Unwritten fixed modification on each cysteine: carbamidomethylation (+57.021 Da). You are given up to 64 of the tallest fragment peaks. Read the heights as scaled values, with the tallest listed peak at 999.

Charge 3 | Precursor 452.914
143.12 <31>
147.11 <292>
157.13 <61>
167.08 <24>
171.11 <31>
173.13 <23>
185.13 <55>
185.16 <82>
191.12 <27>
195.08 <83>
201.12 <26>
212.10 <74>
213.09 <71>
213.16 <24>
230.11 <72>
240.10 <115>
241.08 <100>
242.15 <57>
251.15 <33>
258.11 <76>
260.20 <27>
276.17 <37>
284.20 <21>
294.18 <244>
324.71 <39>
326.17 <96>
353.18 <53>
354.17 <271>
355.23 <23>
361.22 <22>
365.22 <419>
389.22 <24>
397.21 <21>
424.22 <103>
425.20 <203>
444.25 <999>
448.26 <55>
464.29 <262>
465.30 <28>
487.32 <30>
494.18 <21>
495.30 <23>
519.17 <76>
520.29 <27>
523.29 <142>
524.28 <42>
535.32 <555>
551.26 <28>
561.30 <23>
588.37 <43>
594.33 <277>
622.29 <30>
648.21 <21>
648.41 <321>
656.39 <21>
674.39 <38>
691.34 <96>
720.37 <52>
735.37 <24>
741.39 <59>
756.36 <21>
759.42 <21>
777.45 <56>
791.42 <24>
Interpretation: INHADFATVQLK, 0.90
Formula: C61H97N17O18; Monoisotopic mass: 1355.7197 Da; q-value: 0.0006; Species: Bos taurus; Neutral mass: 1355.720 Da; Order not shown by the fragments: I1-D5, F6-A7, V9-Q10
Peak identities:
147.11 y1
260.20 y2
487.32 y4
588.37 y5
551.26 b5
Probably mixed in: QEIAVAFK (2+), giving b2 258.11, y2 294.18, y3 365.22, y4 464.29, y5 535.32, y6 648.41, y7 777.45

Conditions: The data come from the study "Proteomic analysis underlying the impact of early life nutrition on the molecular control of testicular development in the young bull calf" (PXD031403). organism=Bos taurus. Experimental condition: material: testes parenchyma. Protease: trypsin. The mass spectrometer used was Q Exactive, with HCD as the fragmentation method.